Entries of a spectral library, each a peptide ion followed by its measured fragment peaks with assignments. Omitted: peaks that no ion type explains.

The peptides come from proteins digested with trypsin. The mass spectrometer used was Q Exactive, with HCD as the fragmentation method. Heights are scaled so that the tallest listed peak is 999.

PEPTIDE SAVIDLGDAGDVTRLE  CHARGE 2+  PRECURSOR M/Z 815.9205
(159.076 287) (b2)
(171.113 105) (internal-AV)
(201.123 141) (internal-VT)
(229.117 129) (internal-ID)
(258.145 910) (b3)
(301.114 114) (internal-GDAG)
(342.202 196) (internal-IDL)
(371.230 157) (b4)
(417.246 107) (y3)
(468.245 170) (b5-H2O)
(486.256 346) (b5)
(518.294 164) (y4)
(617.362 178) (y5)
(789.410 385) (y7)
(860.448 431) (y8)
(975.477 233) (y9)
(1032.495 999) (y10)
(1145.579 392) (y11)
(1260.607 673) (y12)
(1373.695 236) (y13)
Confidence: very high, 99%

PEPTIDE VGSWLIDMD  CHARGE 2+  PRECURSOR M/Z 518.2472
(72.082 350) (immonium V)
(86.097 999) (immonium L/I)
(88.040 70) (immonium D)
(104.053 369) (immonium M)
(116.034 43) (y1-H2O)
(129.103 84) (a2)
(134.045 245) (y1)
(159.092 106) (immonium W)
(247.074 270) (y2-H2O)
(265.085 158) (y2)
(313.128 65) (internal-GSW-H2O)
(331.139 53) (internal-GSW)
(380.111 63) (y3)
(402.214 39) (a4)
(430.207 33) (b4)
(444.224 115) (internal-GSWL)
(515.299 63) (a5)
(525.281 54) (b5-H2O)
(543.292 71) (b5)
Confidence: very high, 98%